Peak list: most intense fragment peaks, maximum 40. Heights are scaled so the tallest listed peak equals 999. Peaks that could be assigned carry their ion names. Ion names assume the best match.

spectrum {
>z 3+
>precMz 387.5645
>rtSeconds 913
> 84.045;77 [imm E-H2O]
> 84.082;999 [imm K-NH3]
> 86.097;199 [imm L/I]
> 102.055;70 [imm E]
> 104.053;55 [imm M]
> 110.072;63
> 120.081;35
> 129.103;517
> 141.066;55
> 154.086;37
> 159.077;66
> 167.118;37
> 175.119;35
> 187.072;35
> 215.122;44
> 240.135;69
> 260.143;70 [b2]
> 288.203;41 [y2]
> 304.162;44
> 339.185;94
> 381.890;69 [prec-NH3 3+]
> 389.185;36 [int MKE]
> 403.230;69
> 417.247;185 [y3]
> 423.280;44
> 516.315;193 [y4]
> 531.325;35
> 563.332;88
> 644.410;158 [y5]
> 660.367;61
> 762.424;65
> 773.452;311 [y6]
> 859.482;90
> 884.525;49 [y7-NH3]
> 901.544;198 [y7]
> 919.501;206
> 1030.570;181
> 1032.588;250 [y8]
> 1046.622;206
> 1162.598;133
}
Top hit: KMKEKVERI (99%)
PTMs: none; Calculated mass: 1159.6747 Da; Error: -2.6 ppm; Cleavages seen: 7 of 8; Protein: T-complex protein 1 subunit beta (CCT2, P78371); Protein positions: 274-282; Taxon: Homo sapiens; Observed mass: 1159.672 Da; Order not shown by the fragments: R8-I9

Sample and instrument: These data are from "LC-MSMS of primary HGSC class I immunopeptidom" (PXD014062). Species of origin: Homo sapiens. Experimental condition: material: ovarian tumor tissue; clinical group: high-grade serous ovarian carcinoma; extract: MHC class I immunoprecipitated peptides (W6/32). No enzymatic digestion preceded the measurement of these peptides. Spectra were acquired on Q Exactive HF.